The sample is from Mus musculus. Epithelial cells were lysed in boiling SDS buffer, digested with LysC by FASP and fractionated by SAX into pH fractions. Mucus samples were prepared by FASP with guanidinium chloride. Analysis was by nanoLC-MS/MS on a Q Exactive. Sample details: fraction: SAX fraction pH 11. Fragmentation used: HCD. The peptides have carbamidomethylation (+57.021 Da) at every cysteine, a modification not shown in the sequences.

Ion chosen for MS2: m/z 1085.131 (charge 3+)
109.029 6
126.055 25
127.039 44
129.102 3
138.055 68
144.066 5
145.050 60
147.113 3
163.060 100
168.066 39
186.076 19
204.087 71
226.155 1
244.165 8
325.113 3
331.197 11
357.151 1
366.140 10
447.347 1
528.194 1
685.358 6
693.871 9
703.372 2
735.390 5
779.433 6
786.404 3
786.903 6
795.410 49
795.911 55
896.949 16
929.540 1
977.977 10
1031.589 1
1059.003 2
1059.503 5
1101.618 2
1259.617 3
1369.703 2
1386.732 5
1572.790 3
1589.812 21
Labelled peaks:
mz,ion
129.10,y1-H2O
138.06,HexNAc fragment oxonium
144.07,HexNAc fragment oxonium
147.11,y1
168.07,HexNAc-2H2O oxonium
186.08,HexNAc-H2O oxonium
204.09,HexNAc oxonium
226.16,y2-H2O
244.17,y2
331.20,y3
357.15,b4
366.14,HexHexNAc oxonium
528.19,Hex2HexNAc oxonium
685.36,y6-H2O
693.87,Y0^2+
703.37,y6
795.41,Y1^2+
795.91,Y1^2+ isotope
896.95,Y2^2+
929.54,y8
977.98,Y3^2+
1059.00,Y4^2+
1059.50,Y4^2+ isotope
1101.62,y10
1386.73,Y0
1589.81,Y1
Rank 1: NGN(HexNAc2Hex9)ATLLRTDSPK via the M+2 peak
Est. probability: 0.90
Molecular formula: C127H215N21O76
Bonds covered: 7 of 12
Residues whose order the peaks leave open: N1-N3, R8-D10